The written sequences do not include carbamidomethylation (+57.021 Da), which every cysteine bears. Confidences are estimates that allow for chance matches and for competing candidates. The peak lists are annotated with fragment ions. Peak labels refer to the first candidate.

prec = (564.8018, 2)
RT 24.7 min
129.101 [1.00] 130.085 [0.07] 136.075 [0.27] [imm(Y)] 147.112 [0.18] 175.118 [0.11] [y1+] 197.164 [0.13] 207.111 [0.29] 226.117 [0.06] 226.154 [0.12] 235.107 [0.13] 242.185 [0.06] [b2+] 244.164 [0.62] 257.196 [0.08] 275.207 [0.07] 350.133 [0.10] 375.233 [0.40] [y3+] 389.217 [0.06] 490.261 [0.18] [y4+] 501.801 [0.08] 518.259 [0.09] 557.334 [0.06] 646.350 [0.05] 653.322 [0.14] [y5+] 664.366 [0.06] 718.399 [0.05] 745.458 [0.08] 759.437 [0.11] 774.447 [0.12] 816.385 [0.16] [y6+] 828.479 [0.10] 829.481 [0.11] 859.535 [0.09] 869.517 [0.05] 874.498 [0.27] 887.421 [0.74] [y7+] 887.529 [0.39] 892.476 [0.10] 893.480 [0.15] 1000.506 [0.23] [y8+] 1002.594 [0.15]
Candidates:
1. KIAYYN[+0.9840]SLR (confidence 99%)
Modified residues: deamidation on N6 | Chemical formula: C52H81N13O15 | Calculated monoisotopic mass: 1127.5975 Da | Error: -7.5 ppm | Explained intensity: 31% | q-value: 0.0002 | Protein match: non-specific protein-tyrosine kinase (wzc, A5FN22) | Precursor neutral mass: 1127.589 Da | Order not shown by the fragments: S7-L8

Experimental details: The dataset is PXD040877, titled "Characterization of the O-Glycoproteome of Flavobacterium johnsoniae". Taxonomy: Flavobacterium johnsoniae UW101. The sample: strain: UW101; material: soluble fraction; extract: SDS-PAGE gel bands, trypsin digest. The digesting enzyme was trypsin. These spectra were measured on Orbitrap Fusion Lumos.